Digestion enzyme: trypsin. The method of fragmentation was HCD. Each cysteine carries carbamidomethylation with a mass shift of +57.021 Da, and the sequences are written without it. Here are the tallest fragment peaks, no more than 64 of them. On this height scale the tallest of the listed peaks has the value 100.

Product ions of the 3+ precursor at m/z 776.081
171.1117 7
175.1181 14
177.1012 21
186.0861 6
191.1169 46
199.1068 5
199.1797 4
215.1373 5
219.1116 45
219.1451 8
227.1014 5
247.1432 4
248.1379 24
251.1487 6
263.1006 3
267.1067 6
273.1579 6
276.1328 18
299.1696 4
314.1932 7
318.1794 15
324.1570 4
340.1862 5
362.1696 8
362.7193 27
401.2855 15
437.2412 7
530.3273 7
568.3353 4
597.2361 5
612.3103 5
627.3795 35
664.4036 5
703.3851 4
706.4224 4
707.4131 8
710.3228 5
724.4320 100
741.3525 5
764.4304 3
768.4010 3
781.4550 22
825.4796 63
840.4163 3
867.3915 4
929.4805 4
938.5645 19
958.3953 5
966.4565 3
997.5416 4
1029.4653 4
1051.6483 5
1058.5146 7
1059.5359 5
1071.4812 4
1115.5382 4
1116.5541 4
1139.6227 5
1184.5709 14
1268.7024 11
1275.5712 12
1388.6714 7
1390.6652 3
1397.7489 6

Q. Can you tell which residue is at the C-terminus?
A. Arginine (R)

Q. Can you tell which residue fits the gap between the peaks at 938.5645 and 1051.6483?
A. The gap comes to 113.0838. The residue that fits is leucine or isoleucine (L/I), residue mass 113.0841.

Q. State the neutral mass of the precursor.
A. 2325.221 Da, where the mass equals 3 times (m/z − 1.00728).

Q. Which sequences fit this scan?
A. AFVFDVLHEGCLITPPELLR (prob. 99%)

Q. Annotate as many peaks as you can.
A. 171.1117 internal TP-CO, 175.1181 y1, 191.1169 a2, 199.1068 internal TP, 215.1373 internal IT, 219.1116 b2, 227.1014 internal PE, 247.1432 internal FV, 251.1487 internal LH, 263.1006 internal FD, 267.1067 internal HE, 314.1932 y5++, 318.1794 b3, 340.1862 internal PEL, 362.1696 internal VFD, 362.7193 y6++, 401.2855 y3, 530.3273 y4, 627.3795 y5, 706.4224 y6-H2O, 724.4320 y6, 825.4796 y7, 929.4805 b8, 938.5645 y8, 1051.6483 y9, 1115.5382 b10, 1268.7024 y11, 1275.5712 b11, 1388.6714 b12, 1397.7489 y12